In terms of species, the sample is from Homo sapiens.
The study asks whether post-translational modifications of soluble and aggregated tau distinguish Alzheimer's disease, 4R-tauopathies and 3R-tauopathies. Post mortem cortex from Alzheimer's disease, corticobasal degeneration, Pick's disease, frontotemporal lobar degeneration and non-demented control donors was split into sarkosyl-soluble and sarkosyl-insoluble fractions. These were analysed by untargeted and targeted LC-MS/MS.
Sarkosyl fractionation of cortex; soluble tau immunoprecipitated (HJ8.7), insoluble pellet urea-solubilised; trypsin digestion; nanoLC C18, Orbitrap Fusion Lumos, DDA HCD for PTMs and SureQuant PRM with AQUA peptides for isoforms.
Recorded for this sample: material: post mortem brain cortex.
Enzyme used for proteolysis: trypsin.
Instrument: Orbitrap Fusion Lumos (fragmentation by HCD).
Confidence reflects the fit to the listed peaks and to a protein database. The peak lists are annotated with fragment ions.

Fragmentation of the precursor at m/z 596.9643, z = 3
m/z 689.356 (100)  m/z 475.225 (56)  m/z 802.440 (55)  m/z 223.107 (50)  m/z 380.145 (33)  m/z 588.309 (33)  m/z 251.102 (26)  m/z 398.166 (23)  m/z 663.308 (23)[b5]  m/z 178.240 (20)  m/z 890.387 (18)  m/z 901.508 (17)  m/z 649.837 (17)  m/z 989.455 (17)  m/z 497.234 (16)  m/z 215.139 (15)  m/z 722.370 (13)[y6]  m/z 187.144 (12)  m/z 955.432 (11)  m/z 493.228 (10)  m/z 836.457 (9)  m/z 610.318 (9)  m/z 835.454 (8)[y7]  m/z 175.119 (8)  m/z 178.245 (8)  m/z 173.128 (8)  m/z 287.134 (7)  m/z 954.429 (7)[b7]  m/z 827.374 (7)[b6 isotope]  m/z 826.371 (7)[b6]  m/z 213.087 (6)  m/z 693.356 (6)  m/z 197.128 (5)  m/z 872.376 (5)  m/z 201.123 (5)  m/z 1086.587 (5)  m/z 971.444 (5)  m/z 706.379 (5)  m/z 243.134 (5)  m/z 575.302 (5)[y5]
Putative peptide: RFTEEYQLFEELGK
Posterior probability: 0.90
Modified residues: none; Molecular formula: C82H121N19O26; Calculated monoisotopic mass: 1787.8730 Da; Mass error: -1.1 ppm; Matched intensity: 10%; Cleavages seen: 5 of 13; From protein: Calcium/calmodulin-dependent protein kinase type II subunit alpha (CAMK2A, Q9UQM7); Location: 8-21; Order not shown by the fragments: R1-E5, E10-K14